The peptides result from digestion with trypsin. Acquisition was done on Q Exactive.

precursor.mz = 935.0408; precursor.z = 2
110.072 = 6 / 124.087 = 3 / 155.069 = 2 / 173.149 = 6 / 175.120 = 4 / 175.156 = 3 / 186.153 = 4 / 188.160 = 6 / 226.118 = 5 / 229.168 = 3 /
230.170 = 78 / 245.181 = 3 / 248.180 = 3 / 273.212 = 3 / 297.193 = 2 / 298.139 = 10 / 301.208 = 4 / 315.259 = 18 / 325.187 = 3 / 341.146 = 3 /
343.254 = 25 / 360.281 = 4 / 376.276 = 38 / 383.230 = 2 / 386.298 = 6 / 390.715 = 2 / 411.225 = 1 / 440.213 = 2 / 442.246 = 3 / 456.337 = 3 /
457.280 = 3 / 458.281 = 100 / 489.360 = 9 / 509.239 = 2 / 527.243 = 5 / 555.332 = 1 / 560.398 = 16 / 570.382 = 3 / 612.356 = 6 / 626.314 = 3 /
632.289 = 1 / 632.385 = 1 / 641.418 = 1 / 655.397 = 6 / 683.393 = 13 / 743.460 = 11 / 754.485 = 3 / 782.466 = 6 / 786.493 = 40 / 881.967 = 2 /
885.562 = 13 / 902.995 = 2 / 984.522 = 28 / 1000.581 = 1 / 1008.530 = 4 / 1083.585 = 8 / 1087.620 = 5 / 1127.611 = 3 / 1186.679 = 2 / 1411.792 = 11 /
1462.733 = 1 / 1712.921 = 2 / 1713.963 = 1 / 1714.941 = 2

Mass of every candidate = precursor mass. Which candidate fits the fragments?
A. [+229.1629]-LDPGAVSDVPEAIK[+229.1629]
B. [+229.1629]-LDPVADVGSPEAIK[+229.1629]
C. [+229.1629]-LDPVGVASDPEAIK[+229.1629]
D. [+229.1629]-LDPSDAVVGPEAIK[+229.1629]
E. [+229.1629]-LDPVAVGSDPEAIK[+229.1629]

A - [+229.1629]-LDPGAVSDVPEAIK[+229.1629].

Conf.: 99%
Explained peaks: {"226.118": "int(PGA)", "230.170": "intact tag", "298.139": "int(PEA)", "315.259": "a(1)", "325.187": "int(PGAV)", "341.146": "int(DPGA)", "343.254": "b(1)", "376.276": "y(1)", "411.225": "int(PEAI)", "458.281": "b(2)", "489.360": "y(2)", "527.243": "int(PGAVSD)", "555.332": "b(3)", "560.398": "y(3)", "612.356": "b(4)", "655.397": "a(5)", "683.393": "b(5)", "782.466": "b(6)", "786.493": "y(5)", "885.562": "y(6)", "984.522": "b(8)", "1000.581": "y(7)", "1083.585": "b(9)", "1087.620": "y(8)", "1186.679": "y(9)", "1411.792": "y(12)"}